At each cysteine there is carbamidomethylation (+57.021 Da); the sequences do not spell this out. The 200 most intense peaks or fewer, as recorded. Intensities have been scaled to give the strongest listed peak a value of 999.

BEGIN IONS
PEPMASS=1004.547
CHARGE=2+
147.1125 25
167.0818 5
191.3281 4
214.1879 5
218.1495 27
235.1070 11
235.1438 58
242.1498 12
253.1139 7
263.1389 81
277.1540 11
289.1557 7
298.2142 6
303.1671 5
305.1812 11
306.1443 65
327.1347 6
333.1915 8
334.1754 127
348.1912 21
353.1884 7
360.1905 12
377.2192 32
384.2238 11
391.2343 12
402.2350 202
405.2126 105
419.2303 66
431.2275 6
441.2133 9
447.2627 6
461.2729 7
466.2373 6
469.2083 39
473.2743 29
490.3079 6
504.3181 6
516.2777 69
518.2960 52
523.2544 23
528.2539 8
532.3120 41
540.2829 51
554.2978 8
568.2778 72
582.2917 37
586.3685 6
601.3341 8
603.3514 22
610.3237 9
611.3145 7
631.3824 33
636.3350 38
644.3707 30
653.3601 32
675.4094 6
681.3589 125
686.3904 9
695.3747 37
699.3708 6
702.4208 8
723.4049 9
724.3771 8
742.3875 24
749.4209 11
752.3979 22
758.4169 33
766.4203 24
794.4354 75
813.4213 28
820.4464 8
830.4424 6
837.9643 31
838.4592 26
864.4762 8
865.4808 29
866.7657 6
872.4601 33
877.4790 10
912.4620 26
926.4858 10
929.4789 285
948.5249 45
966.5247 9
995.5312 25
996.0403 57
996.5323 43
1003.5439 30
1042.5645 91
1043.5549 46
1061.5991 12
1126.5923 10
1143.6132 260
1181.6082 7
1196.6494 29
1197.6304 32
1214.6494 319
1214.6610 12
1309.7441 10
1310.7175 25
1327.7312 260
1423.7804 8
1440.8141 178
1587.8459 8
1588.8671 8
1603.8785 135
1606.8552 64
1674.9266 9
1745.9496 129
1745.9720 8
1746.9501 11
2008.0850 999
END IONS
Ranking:
#1 YVAAYLLATLGNNKNPSAK: 99%
Modified residues: none; Calculated mass: 2007.0789 Da; Cleavages seen: 17 of 18; Source protein: Large ribosomal subunit protein P2 (NEMVEDRAFT_v1g160310, A7RLY2); Position in protein: 3-21; Organism: Nematostella vectensis; Neutral mass: 2007.079 Da; Stretches of unproven order: Y1-V2
Ions assigned: 2008.0850 precursor; 1214.6494 y12; 929.4789 y9; 1143.6132 y11; 1327.7312 y13; 402.2350 y4; 1440.8141 y14; 1603.8785 y15; 1745.9496 y17; 334.1754 b3; 681.3589 b6; 405.2126 b4; 1042.5645 y10; 263.1389 b2; 568.2778 b5; 516.2777 y5; 419.2303 int. AAYL; 306.1443 int. AAY; 1606.8552 b15; 235.1438 a2; 996.0403 precursor-17(2+); 540.2829 a5; 948.5249 b9-18; 872.4601 y8; 758.4169 y7; 1197.6304 y12-17; 377.2192 a4; 653.3601 a6; 837.9643 y16(2+); 644.3707 y6; 865.4808 b8; 218.1495 y2; 838.4592 y16(2+) M+1; 995.5312 precursor-18(2+); 147.1125 y1; 348.1912 int. AYL; 1061.5991 b10-18; 242.1498 int. VAA; 235.1070 int. AY; 384.2238 y4-18; 1746.9501 y17 M+1; 305.1812 y3; 277.1540 int. YL; 1126.5923 y11-17; 966.5247 b9; 1674.9266 y16; 1423.7804 y14-17; 864.4762 y17-18(2+); 461.2729 int. AYLL; 298.2142 int. LLA

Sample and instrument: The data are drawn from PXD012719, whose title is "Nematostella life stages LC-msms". Origin (species): Nematostella vectensis. Digestion: trypsin. Mass spectrometer: Q Exactive. Processing: isotope clusters collapsed and converted to charge 1; other peaks left as measured.